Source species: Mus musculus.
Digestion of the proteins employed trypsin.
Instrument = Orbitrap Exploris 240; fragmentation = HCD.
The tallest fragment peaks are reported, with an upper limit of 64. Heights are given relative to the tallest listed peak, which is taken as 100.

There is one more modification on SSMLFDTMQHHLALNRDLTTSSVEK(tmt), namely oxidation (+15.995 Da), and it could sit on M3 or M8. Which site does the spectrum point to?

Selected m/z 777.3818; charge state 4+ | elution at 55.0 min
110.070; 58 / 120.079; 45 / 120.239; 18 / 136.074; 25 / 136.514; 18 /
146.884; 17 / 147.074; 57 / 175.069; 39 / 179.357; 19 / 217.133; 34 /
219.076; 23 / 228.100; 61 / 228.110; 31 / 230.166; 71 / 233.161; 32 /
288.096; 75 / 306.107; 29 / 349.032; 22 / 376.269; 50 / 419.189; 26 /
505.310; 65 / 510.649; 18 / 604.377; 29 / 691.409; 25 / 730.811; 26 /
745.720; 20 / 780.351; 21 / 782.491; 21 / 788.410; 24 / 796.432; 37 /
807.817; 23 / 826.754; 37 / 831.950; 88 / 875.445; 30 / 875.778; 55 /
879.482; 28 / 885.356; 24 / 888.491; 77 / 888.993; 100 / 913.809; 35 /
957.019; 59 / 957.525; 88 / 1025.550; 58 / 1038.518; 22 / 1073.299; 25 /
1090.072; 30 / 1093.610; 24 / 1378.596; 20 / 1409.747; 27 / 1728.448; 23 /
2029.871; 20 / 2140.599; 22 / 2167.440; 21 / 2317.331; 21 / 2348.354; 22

b3 at 306.107 and b4 at 419.189 can be explained by M8 but not by M3. It sits on M8: SSMLFDTM(ox)QHHLALNRDLTTSSVEK(tmt).

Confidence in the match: 0.98
Annotated peaks:
110.070 → imm H
120.079 → imm F
147.074 → a2
175.069 → b2
219.076 → int. SM
230.166 → whole tag
288.096 → b3-H2O
306.107 → b3
376.269 → y1
419.189 → b4
505.310 → y2
604.377 → y3
691.409 → y4
796.432 → y12 2+
831.950 → y13 2+
879.482 → y6
888.491 → y14 2+
888.993 → y14 2+ M+1
957.019 → y15 2+
957.525 → y15 2+ M+1
1025.550 → y16 2+
1093.610 → y8